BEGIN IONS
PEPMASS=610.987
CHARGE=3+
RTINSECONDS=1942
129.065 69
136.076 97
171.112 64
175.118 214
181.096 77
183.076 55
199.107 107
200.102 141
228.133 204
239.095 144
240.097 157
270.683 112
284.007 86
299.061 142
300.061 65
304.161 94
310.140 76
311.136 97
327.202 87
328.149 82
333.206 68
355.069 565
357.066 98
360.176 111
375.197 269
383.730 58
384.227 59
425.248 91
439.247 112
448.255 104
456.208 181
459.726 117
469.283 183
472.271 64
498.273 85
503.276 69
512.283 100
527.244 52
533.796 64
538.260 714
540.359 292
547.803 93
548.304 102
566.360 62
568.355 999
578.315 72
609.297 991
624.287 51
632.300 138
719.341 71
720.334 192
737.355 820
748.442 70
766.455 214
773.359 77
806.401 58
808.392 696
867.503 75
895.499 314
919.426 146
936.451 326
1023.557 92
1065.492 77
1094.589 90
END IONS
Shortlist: {"KRQ[Deamidated]VPREQAQAYAER": 0.75, "KRQVPR[Deamidated]EQAQAYAER": 0.20}
Peak assignments, assuming the first: [(136.076, "imm. Y"), (175.118, "y(1)"), (200.102, "int(QA)"), (304.161, "y(2)"), (360.176, "y(6)-H2O 2+"), (375.197, "y(3)"), (383.730, "b(6) 2+"), (439.247, "b(7)-H2O 2+"), (448.255, "b(7) 2+"), (459.726, "y(8)-H2O 2+"), (503.276, "b(8)-H2O 2+"), (512.283, "b(8) 2+"), (538.260, "y(4)"), (547.803, "b(9) 2+"), (548.304, "b(9) 2+ iso1"), (609.297, "y(5)"), (719.341, "y(6)-H2O"), (720.334, "y(6)-NH3"), (737.355, "y(6)"), (766.455, "b(6)"), (808.392, "y(7)"), (895.499, "b(7)"), (919.426, "y(8)-NH3"), (936.451, "y(8)"), (1023.557, "b(8)"), (1065.492, "y(9)"), (1094.589, "b(9)")]

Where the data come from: Sampled organism(s): Homo sapiens. How were the ions fragmented? By HCD.